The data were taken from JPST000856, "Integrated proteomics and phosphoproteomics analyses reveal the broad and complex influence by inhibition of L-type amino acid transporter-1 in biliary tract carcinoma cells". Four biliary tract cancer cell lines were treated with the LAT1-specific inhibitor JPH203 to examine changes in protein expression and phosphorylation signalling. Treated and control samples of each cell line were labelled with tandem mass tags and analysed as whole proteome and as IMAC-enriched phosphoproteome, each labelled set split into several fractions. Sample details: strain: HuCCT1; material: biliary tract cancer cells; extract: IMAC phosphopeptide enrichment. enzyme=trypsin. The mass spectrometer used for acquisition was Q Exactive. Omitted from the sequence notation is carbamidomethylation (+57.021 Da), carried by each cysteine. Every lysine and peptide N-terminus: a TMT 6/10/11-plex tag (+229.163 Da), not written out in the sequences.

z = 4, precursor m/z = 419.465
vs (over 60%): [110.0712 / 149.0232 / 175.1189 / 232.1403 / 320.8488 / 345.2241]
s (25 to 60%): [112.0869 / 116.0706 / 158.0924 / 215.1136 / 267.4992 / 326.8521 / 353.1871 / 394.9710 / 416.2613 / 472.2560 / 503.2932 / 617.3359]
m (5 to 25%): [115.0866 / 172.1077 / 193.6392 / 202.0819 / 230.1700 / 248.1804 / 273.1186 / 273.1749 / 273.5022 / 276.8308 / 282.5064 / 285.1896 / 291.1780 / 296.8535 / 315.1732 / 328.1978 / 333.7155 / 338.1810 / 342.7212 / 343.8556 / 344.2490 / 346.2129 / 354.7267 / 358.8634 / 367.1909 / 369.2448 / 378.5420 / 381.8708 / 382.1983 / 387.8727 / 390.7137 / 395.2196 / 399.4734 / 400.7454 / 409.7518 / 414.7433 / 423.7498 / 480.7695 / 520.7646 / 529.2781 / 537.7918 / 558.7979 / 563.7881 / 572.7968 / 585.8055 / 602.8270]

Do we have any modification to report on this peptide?
Modified: yes (phosphorylation on S3).

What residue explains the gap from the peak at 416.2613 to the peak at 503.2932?
That is a gap of 87.0319, so it matches serine (S) (residue mass 87.0320).

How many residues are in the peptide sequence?
A total of 12 residues.

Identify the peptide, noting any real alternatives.
RPS(ph)RHDNSAIGR (0.99)

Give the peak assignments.
ion	m/z
y3	345.2241
y2	232.1403
immonium H	110.0712
y1	175.1189
y1-NH3	158.0924
y4	416.2613
y2-NH3	215.1136
y6	617.3359
precursor-H3PO4 4+	394.9710
y5	503.2932
immonium R-NH3	112.0869
intact tag	230.1700
b6-H3PO4 2+	480.7695
y3-NH3	328.1978
b1 2+	193.6392
b7-H3PO4 2+	537.7918
internal NS	202.0819
internal NSA	273.1186
b4-H3PO4 2+	354.7267
precursor-H3PO4 4+ iso1	395.2196

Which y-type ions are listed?
y1, y2, y3, y4, y5 and y6.

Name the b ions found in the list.
b1.